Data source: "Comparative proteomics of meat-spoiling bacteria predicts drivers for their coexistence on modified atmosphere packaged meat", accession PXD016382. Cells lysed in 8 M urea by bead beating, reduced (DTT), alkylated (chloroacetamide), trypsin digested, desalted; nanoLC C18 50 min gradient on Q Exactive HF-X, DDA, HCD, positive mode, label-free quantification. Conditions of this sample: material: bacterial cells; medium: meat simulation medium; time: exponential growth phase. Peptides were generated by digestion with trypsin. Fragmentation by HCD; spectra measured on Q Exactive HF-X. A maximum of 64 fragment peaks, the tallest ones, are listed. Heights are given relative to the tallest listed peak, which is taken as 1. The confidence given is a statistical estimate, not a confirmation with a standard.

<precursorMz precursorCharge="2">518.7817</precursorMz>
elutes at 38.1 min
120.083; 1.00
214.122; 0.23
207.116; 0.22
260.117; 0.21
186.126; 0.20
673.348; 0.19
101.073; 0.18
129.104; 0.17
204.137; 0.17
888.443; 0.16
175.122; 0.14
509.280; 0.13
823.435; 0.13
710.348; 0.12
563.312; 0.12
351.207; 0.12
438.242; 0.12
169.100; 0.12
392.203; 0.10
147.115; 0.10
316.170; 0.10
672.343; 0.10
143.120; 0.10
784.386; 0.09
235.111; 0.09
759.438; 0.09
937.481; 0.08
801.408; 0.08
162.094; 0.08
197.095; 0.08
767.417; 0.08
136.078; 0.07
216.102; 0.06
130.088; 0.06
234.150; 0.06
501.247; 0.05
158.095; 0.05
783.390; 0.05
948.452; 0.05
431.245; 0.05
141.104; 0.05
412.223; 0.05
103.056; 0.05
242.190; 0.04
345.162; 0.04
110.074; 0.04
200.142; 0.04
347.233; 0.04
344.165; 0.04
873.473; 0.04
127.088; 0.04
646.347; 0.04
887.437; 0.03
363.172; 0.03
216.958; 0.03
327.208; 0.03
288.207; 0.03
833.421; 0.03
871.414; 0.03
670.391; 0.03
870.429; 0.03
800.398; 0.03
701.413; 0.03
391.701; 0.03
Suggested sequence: VNLM[+15.9949]SELSK
Confidence in the match: 90%
PTMs: oxidation on M4 | Monoisotopic mass: 1035.5270 Da | Error: +21.0 ppm | Share of listed intensity explained: 25% | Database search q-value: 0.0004 | Protein: Signal recognition particle receptor FtsY (ftsY, A0A1D2KXM9) | Neutral mass: 1035.549 Da | Order not fixed by the main ion series: S5-E6
Peak assignments: 129.104 (y1-H2O); 130.088 (y1-NH3); 147.115 (y1); 186.126 (a2); 197.095 (b2-NH3); 214.122 (b2); 234.150 (y2); 327.208 (b3); 347.233 (y3); 412.223 (y7²⁺); 563.312 (y5); 646.347 (y6-CH4SO); 710.348 (y6); 759.438 (y7-CH4SO); 823.435 (y7); 937.481 (y8)